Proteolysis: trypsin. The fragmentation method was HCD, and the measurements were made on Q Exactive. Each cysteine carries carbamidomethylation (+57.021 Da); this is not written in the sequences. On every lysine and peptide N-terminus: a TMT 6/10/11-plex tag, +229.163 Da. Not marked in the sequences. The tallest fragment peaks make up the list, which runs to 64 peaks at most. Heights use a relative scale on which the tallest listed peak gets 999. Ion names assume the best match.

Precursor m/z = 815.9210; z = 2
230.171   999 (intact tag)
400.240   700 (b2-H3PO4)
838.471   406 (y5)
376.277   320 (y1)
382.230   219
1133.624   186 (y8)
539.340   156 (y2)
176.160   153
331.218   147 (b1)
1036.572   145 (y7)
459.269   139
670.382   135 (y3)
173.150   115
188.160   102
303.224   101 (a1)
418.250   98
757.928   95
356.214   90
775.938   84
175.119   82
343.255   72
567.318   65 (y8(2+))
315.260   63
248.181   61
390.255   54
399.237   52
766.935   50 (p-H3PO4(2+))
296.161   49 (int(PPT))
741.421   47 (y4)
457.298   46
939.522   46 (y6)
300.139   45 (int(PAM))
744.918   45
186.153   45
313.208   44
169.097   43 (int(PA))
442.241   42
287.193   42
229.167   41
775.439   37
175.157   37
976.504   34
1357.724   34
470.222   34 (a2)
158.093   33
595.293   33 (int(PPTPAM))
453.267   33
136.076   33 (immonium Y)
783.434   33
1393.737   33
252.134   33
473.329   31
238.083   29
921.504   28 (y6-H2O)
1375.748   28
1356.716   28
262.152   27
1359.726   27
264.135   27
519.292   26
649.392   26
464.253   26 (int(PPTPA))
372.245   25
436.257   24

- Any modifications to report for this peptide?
  Yes, the peptide is modified: phosphorylation on S2.

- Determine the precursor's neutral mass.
  Taking the proton mass 1.00728 off the m/z and then multiplying by 2 gives 1629.827 Da.

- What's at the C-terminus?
  K, lysine.

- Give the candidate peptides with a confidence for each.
  TS(+79.97)PPTPAMYK
Assignment confidence: firm